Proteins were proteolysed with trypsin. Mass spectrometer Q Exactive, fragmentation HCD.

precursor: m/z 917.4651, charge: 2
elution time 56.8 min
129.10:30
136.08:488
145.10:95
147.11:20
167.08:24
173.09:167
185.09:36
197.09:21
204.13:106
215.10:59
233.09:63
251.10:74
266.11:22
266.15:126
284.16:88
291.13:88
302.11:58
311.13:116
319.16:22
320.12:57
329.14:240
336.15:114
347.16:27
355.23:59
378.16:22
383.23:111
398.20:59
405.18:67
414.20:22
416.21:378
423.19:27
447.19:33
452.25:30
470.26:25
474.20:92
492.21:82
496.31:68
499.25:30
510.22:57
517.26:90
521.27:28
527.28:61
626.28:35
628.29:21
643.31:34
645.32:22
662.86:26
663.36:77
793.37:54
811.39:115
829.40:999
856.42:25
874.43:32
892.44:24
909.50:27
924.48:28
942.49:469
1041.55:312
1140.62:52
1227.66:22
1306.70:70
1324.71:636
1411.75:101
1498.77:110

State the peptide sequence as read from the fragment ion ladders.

The precursor ion at m/z 917.4651 carries charge 2+, so its neutral mass is 1832.916 Da.

The y ladder begins at 19.018 (water plus a proton) and is read from the C-terminus:
y1 147.11: +128.09 = K
y2 204.13: +57.02 = G
y3 319.16: +115.03 = D
y4 416.21: +97.05 = P
y5 517.26: +101.05 = T
y6 645.32: +128.06 = Q
y8 829.40: +184.08 = a gap that may be P + S (this step gives no order)
y9 942.49: +113.09 = L/I
y10 1041.55: +99.06 = V
y11 1140.62: +99.07 = V
y12 1227.66: +87.04 = S
y13 1324.71: +97.05 = P
y14 1411.75: +87.04 = S
y15 1498.77: +87.02 = S
Whole peptide (MH+) minus the last y ion: 335.15 = a stretch of undetermined residues

b series read N-terminus first; origin at a proton (1.007):
b2 173.09: +172.08 = a gap that may be A + T (this step gives no order)
b3 336.15: +163.06 = Y
b4 423.19: +87.04 = S
b5 510.22: +87.03 = S
b? 793.37: +283.15 = a gap that may be P + W (this step gives no order)
b? 892.44: +99.07 = V

Partial sequence: (172.08 Da)YSSPSVVL(184.08 Da)QTPDGK. L = Leu or Ile.

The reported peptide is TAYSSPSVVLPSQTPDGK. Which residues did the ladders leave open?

172.08 = TA (calculated 172.085)
184.08 = PS (calculated 184.085)
Total: 1832.916 Da calculated, 1832.916 Da from the precursor.

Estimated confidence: near certain, 99%
Fragment matches:
- 147.11: y(1)
- 204.13: y(2)
- 319.16: y(3)
- 416.21: y(4)
- 517.26: y(5)
- 645.32: y(6)
- 829.40: y(8)
- 942.49: y(9)
- 1041.55: y(10)
- 1140.62: y(11)
- 1227.66: y(12)
- 1324.71: y(13)
- 662.86: y(13)²⁺
- 1411.75: y(14)
- 1498.77: y(15)
- 173.09: b(2)
- 336.15: b(3)
- 423.19: b(4)
- 510.22: b(5)
- 793.37: b(8)
- 892.44: b(9)
- 129.10: y(1)-H2O
- 398.20: y(4)-H2O
- 499.25: y(5)-H2O
- 628.29: y(6)-NH3
- 811.39: y(8)-H2O
- 924.48: y(9)-H2O
- 1306.70: y(13)-H2O
- 405.18: b(4)-H2O
- 492.21: b(5)-H2O
- 874.43: b(9)-H2O
- 145.10: a(2)
- 167.08: internal SP-H2O
- 185.09: internal SP
- 233.09: internal YS-H2O
- 251.10: internal YS
- 266.15: internal PSV-H2O
- 284.16: internal PSV
- 383.23: internal PSVV
- 414.20: internal PSQT
- 496.31: internal PSVVL
- 626.28: internal PSQTPD
- 136.08: Y immonium